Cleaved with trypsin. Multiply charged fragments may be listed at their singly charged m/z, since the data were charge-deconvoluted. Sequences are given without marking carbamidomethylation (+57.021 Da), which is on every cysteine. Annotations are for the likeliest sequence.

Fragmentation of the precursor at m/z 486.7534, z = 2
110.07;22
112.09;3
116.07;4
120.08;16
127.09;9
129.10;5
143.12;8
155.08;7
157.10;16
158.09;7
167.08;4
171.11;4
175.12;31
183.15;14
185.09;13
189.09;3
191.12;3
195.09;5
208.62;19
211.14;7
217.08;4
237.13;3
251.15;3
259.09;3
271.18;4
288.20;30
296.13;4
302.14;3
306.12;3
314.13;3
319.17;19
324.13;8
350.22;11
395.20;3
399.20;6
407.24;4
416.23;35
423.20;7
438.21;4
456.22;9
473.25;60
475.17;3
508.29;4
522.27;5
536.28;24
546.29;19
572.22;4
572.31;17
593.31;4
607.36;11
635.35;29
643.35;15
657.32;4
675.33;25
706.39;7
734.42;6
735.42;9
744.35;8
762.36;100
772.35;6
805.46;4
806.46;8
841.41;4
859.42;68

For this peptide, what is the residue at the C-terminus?
It is arginine (R).

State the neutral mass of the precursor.
A neutral mass of 971.492 Da follows from (m/z − 1.00728) × 2.

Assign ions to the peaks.
175.12: y1 | 288.20: y2 | 546.29: y4 | 675.33: y5 | 762.36: y6 | 859.42: y7 | 211.14: b2 | 158.09: y1-17 | 271.18: y2-17 | 657.32: y5-18 | 744.35: y6-18 | 841.41: y7-18 | 183.15: a2 | 296.13: internal PSE-18 | 314.13: internal PSE | 475.17: internal SEEE | 572.22: internal PSEEE | 112.09: imm(R-17)

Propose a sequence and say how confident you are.
LPSEEEIR (fairly high, 90%); or IPSEEELR (very low, 10%)

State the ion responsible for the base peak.
At m/z 762.36: y6, corresponding to the last 6 residues (SEEEIR), charge 1+.

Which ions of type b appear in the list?
b2.